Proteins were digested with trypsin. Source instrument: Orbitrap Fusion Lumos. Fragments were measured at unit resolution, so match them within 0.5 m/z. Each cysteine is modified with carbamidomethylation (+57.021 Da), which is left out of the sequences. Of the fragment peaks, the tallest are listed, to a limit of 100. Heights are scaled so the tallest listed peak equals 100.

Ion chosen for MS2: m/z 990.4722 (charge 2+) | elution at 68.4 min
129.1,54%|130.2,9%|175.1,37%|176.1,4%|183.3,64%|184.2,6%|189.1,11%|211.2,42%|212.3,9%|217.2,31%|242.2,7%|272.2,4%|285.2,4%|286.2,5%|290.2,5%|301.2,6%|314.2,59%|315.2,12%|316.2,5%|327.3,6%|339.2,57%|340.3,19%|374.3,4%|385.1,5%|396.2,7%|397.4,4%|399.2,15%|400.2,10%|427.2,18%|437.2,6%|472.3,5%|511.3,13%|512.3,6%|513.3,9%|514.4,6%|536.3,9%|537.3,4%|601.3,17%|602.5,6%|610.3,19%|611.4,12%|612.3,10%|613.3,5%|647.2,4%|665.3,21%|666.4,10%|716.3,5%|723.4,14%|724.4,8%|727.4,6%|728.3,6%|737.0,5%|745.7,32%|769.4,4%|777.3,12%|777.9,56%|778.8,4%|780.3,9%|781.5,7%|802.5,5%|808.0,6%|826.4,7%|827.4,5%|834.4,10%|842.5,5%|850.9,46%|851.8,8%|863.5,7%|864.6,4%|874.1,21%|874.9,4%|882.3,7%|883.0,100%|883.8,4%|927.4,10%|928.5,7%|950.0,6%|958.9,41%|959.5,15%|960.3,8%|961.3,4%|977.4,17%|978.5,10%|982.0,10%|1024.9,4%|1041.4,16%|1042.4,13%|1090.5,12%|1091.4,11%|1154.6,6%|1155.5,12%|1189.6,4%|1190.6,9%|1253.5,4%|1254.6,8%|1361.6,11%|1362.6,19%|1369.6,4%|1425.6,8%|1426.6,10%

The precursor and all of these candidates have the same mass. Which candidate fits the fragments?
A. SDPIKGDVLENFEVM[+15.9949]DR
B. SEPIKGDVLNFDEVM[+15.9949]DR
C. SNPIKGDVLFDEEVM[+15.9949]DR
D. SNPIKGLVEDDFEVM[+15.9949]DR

Candidate B.

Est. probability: 0.99
Marked peaks: 175.1 y1 | 189.1 a2 | 217.2 b2 | 272.2 y2-H2O | 286.2 a3 | 290.2 y2 | 314.2 b3 | 399.2 a4 | 427.2 b4 | 437.2 y3 | 536.3 y4 | 612.3 b6 | 665.3 y5 | 666.4 y5 M+1 | 727.4 b7 | 780.3 y6 | 826.4 b8 | 834.4 y14++ | 927.4 y7 | 928.5 y7 M+1 | 1041.4 y8 | 1042.4 y8 M+1 | 1154.6 y9 | 1253.5 y10 | 1425.6 y12 | 1426.6 b13-H2O